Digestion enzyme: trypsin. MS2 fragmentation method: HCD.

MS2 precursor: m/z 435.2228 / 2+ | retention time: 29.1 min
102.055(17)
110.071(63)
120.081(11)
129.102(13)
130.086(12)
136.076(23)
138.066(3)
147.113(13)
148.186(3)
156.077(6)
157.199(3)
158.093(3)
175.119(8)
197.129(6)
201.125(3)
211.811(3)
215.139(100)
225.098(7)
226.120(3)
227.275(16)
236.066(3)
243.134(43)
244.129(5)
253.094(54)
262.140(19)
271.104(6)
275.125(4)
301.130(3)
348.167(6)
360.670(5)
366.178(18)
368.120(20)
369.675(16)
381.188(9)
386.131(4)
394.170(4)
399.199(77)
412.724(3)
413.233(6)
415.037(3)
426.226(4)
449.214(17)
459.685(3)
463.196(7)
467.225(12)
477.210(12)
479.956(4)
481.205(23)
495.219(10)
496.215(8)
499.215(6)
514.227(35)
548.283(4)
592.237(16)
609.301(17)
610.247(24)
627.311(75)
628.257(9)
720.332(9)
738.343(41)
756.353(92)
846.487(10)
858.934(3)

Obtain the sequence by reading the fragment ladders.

The precursor ion at m/z 435.2228 carries charge 2+, so its neutral mass is 868.431 Da.

y ladder as read from the C-terminus, with water plus a proton (19.018) as the base:
y1 147.113: +128.095 = K
y2 262.140: +115.027 = D
y3 399.199: +137.059 = H
y4 514.227: +115.028 = D
y5 627.311: +113.084 = L/I
y6 756.353: +129.042 = E
Subtract the last y ion from the whole peptide (MH+): 113.09 = L/I

The peptide IELDHDK is the match, with a theoretical mass of 868.429 Da. The masses do not tell L from I, so that choice is not read from the ladders.

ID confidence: 99%
Peak labels: {"y1": 147.113, "y2": 262.140, "y3": 399.199, "y4": 514.227, "y5": 627.311, "y6": 756.353, "b2": 243.134, "y1-H2O": 129.102, "y1-NH3": 130.086, "y2-H2O": 244.129, "y3-H2O": 381.188, "y4-H2O": 496.215, "y5-H2O": 609.301, "y6-H2O": 738.343, "y6-H2O²⁺": 369.675, "a2": 215.139, "DH-CO internal": 225.098, "DH internal": 253.094, "LDH internal": 366.178, "DHD internal": 368.120, "LDHD internal": 481.205, "ELDH internal": 495.219, "immonium E": 102.055, "immonium H": 110.071}